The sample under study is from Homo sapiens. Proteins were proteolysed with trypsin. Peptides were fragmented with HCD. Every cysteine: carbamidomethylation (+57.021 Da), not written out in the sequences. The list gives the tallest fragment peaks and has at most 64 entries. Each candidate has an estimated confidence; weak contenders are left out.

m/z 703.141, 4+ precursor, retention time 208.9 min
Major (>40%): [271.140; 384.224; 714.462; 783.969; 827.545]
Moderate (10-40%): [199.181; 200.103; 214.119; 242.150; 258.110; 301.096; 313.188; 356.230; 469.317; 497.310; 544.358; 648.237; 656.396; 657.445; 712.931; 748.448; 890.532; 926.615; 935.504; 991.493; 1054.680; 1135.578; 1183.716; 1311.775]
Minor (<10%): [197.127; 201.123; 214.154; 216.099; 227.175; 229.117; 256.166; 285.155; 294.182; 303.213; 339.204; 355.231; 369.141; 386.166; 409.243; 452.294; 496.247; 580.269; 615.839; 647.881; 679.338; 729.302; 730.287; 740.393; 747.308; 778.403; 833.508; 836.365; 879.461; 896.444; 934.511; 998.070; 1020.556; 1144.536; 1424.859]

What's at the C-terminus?
Lysine (K).

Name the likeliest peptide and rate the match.
* AAQLIGTCSQNVAAIQEQVLGLGALRK: 0.99

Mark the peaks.
199.181 internal LI-CO | 200.103 internal AQ | 214.119 internal NV | 214.154 internal QL-CO | 216.099 internal SQ | 227.175 internal LI | 242.150 internal QL | 256.166 internal AAI | 258.110 internal QE | 271.140 b3 | 285.155 internal NVA | 303.213 y2 | 313.188 internal AQL | 355.231 internal QLI | 356.230 a4 | 384.224 b4 | 386.166 internal QEQ | 469.317 a5 | 497.310 b5 | 544.358 y5 | 647.881 y12-NH3 2+ | 656.396 y12 2+ | 657.445 y6 | 712.931 y13 2+ | 714.462 y7 | 748.448 y14 2+ | 783.969 y15 2+ | 827.545 y8 | 833.508 y16 2+ | 890.532 y17 2+ | 926.615 y9 | 998.070 y19 2+ | 1054.680 y10 | 1144.536 b11 | 1183.716 y11 | 1311.775 y12 | 1424.859 y13

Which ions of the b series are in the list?
b3, b4, b5 and b11.

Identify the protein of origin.
Hsp70-binding protein 1 (HSPBP1, Q9NZL4), residues 165 to 191.

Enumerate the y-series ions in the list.
y2, y5, y6, y7, y8, y9, y10, y11, y12, y13, y14, y15, y16, y17 and y19.